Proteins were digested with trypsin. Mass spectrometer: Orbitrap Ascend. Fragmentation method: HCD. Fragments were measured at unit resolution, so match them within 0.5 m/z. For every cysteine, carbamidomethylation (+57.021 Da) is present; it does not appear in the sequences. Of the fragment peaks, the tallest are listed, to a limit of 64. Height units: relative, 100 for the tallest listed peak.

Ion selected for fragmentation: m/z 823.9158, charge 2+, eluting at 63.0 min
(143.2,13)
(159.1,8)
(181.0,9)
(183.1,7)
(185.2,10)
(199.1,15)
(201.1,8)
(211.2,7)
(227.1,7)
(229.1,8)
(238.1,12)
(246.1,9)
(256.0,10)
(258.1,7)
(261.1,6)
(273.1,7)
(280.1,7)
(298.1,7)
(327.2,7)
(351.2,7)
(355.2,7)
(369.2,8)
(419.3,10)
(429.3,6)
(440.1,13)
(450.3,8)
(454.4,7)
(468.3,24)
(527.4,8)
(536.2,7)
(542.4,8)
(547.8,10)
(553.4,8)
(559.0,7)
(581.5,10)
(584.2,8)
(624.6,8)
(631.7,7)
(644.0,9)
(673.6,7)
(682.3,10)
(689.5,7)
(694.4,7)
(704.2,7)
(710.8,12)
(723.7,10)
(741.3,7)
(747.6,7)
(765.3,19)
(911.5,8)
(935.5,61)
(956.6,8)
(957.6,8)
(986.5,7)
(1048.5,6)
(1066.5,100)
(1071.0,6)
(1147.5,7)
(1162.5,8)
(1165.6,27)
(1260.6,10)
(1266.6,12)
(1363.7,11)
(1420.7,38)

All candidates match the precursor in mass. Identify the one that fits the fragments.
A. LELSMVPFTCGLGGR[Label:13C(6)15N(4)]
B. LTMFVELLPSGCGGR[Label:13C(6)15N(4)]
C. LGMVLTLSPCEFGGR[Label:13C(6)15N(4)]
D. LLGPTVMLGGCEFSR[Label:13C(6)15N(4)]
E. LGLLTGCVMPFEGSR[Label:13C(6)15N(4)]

The answer is D. Matches (b and y ions) = 2 for A, 2 for B, 2 for C, 15 for D and 3 for E.

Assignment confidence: near certain
Identified fragments:
185.2,y1
419.3,y3
765.3,y6
935.5,y8
468.3,y8^2+
1066.5,y9
1165.6,y10
1266.6,y11
1363.7,y12
682.3,y12^2+
1420.7,y13
710.8,y13^2+
227.1,b2
581.5,b6
1048.5,y9-H2O
1147.5,y10-H2O
694.4,b7-H2O
199.1,a2
454.4,a5
553.4,a6